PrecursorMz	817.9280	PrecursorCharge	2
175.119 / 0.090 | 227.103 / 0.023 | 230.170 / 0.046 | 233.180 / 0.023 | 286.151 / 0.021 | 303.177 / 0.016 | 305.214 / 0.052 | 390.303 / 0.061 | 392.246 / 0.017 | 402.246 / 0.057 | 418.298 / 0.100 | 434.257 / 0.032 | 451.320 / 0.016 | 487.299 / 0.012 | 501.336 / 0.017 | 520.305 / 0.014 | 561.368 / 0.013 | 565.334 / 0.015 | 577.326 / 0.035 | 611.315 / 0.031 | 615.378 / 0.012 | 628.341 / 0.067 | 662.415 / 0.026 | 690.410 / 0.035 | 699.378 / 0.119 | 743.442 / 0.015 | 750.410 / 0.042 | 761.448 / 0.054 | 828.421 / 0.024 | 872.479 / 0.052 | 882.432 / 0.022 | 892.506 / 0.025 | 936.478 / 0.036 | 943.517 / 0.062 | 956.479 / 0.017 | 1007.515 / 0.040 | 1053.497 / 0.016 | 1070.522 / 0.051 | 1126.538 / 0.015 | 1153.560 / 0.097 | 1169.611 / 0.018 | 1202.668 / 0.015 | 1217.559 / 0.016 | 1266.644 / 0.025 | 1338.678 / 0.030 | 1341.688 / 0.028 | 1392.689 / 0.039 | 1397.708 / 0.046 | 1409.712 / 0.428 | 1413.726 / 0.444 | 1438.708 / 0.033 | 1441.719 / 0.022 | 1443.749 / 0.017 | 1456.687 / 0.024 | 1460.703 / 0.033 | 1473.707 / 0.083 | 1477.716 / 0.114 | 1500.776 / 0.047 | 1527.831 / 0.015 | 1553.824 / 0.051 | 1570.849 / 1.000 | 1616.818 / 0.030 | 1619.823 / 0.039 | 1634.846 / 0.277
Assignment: [TMTpro]-LM[Oxidation]NQEAPEVQR
ID confidence: 99%
Mods: a TMTpro tag on the N-terminus and oxidation on M2
Elemental formula: C62[13C]7H116N18[15N]2O23S
Monoisotopic mass: 1633.8418 Da
Matched intensity: 31%
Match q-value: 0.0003
From protein: Xin actin-binding repeat-containing protein 2 (XIRP2, A0A9F2R0K0)
Position in protein: 1292-1302
Species: Python bivittatus
Residues the ladder does not order: P7-E8
Fragment annotation: precursor+ = 1634.846 | y6+ = 699.378 | b1+ = 418.298 | y10-CH4SO+ = 1153.560 | y1+ = 175.119 | y5+ = 628.341 | b6-CH4SO+ = 943.517 | a1+ = 390.303 | y3+ = 402.246 | cleaved tag = 305.214 | b5-CH4SO+ = 872.479 | y9+ = 1070.522 | b6+ = 1007.515 | b5+ = 936.478 | y5-NH3+ = 611.315 | y7+ = 828.421 | y2-NH3+ = 286.151 | b8-CH4SO+ = 1169.611 | y8+ = 956.479 | b2-CH4SO+ = 501.336 | y10+ = 1217.559 | y9-NH3+ = 1053.497 | y2+ = 303.177 | b4-CH4SO+ = 743.442 | b2+ = 565.334 | b3-CH4SO+ = 615.378

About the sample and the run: Source organism: Python bivittatus. Digest: trypsin. The measurements were made on Q Exactive HF-X. The peak lists were processed by MaxQuant, which moves fragments of known charge to their 1+ m/z.